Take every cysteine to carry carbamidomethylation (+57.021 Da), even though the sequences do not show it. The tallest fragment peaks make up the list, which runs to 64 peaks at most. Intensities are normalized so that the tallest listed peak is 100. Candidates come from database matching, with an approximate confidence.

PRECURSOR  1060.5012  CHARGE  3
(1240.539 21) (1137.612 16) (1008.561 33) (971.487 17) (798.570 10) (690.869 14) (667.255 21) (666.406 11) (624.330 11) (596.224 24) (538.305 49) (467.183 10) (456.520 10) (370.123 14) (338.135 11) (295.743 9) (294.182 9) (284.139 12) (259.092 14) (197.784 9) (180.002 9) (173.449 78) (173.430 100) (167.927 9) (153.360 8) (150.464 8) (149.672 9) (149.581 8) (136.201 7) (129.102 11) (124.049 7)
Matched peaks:
129.10 → y1-H2O
294.18 → y2
338.14 → b3
467.18 → b4
538.31 → y4
596.22 → b5
624.33 → y11-H2O²⁺
666.41 → y5
667.26 → b6
1008.56 → y9
1137.61 → y10
1240.54 → b11
Putative IDs:
1. (pyro)-QPEEEAENTKTPWLYDQEGGVEKPFFK [probable]
Modifications: cyclisation to pyroglutamate on the N-terminus; Mass error: +1.5 ppm; Intensity explained: 39%; Bond coverage: 10 of 26; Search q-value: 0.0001; Protein match: Pericentriolar material 1 protein (Pcm1, Q9R0L6); Protein positions: 1196-1222; Taxon: Mus musculus; Observed mass: 3178.482 Da

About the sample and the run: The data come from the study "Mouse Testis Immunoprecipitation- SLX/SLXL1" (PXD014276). Sample from Mus musculus. Sample conditions: material: testis lysate; treatment: SLX/SLXL1 antibody immunoprecipitation. The digestion used trypsin. For these spectra the fragmentation method was HCD.